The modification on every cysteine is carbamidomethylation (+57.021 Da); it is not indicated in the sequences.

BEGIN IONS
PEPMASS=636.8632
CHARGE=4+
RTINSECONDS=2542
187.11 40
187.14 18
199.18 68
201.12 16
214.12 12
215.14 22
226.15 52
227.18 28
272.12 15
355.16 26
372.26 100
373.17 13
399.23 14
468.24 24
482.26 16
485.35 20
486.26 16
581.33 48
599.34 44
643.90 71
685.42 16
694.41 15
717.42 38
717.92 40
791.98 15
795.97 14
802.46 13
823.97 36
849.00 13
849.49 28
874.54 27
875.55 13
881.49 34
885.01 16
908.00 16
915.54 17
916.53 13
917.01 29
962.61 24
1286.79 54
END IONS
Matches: {"LLGDVTIAN[+0.9840]GGVM[+15.9949]PNIHNLLLPKK": "90%"}
Mods: deamidation on N9 and oxidation on M13 | Elemental formula: C114H194N30O33S | Precursor error: +3.6 ppm | Matched intensity: 78% | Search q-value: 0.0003 | Neutral mass: 2543.424 Da | Order not shown by the fragments: G3-D4, V5-T6, G10-V12, P14-I16, H17-L20, P22-K24
Interpreted peaks:
- y3 +PKK, 372.26
- y4 +L, 485.35
- y8, 962.61
- y11 +PNI, 1286.79
- y11 2+, 643.90
- y12 2+ +M[+15.9949], 717.42
- y15 2+ +GGV, 823.97
- y16 2+ +N[+0.9840], 881.49
- y17 2+ +A, 917.01
- b2 +LL, 227.18
- b4 +GD, 399.23
- b6 +VT, 599.34
- y12-CH4SO 2+, 685.42
- y15-CH4SO 2+, 791.98
- y16-CH4SO 2+, 849.49
- y17-CH4SO 2+, 885.01
- b6-H2O, 581.33
- b7-H2O, 694.41
- a2, 199.18
- internal TI-CO, 187.14
- internal VT, 201.12
- internal GGV, 214.12
- internal TI, 215.14
- internal PK, 226.15
- internal GDV, 272.12
- internal GDVT, 373.17
- y12 2+ M+1, 717.92

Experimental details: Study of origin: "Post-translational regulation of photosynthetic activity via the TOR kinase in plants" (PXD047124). In terms of species, the sample is from Nicotiana benthamiana. Recorded for this sample: material: leaf. The peptides come from proteins digested with trypsin. Tandem mass spectra were obtained on Q Exactive by means of HCD fragmentation.